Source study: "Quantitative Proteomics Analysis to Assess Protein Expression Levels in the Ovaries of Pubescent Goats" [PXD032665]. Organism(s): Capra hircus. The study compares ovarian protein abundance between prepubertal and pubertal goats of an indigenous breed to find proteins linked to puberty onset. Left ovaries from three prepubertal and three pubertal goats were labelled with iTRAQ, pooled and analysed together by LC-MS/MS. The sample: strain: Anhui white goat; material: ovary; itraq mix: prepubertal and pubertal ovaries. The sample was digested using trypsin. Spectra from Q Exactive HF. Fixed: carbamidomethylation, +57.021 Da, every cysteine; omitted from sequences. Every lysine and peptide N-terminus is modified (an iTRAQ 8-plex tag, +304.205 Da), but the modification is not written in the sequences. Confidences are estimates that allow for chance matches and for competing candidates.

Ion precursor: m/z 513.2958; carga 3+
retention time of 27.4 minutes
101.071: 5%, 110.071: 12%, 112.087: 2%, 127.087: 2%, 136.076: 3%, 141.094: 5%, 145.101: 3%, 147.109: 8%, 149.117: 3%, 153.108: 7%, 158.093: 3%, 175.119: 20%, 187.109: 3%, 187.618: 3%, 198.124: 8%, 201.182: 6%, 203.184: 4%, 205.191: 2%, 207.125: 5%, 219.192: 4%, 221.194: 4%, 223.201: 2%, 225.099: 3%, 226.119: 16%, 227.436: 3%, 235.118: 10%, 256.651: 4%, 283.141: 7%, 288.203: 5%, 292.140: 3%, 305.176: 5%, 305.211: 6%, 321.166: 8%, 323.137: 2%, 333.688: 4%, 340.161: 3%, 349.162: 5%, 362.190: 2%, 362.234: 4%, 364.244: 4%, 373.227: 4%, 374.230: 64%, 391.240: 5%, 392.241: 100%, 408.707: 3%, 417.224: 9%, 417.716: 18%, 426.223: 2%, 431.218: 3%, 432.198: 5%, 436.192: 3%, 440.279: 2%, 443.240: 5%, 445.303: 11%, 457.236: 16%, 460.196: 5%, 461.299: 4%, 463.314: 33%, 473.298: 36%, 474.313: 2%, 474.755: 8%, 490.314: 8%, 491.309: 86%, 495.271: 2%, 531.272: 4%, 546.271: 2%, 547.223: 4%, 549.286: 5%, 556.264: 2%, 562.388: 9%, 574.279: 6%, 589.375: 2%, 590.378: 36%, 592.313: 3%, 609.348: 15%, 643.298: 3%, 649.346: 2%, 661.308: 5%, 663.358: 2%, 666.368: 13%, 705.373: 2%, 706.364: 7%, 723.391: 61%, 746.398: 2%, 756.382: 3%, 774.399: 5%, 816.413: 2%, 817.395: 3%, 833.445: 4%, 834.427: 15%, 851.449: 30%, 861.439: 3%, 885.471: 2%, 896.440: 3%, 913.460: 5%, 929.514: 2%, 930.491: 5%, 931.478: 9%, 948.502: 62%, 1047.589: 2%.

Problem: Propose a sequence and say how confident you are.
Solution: SVVPQGGPHSLR, probability 99%

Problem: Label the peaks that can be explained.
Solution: 101.071 = imm. Q | 110.071 = imm. H | 112.087 = imm. R-NH3 | 158.093 = y1-NH3 | 175.119 = y1 | 198.124 = int PQ-CO | 207.125 = int PH-CO | 225.099 = int HS | 226.119 = int PQ | 235.118 = int PH | 256.651 = y4++ | 283.141 = int PQG | 288.203 = y2 | 292.140 = int GPH | 305.176 = y5++ | 305.211 = intact tag | 333.688 = y6++ | 340.161 = int PQGG | 349.162 = int GGPH | 392.241 = b1 | 417.224 = y8-H2O++ | 417.716 = y8-NH3++ | 426.223 = y8++ | 463.314 = a2 | 473.298 = b2-H2O | 474.755 = y9++ | 491.309 = b2 | 495.271 = y4-NH3 | 562.388 = a3 | 590.378 = b3 | 609.348 = y5 | 649.346 = y6-NH3 | 666.368 = y6 | 705.373 = y7-H2O | 706.364 = y7-NH3 | 723.391 = y7 | 833.445 = y8-H2O | 834.427 = y8-NH3 | 851.449 = y8 | 930.491 = y9-H2O | 931.478 = y9-NH3 | 948.502 = y9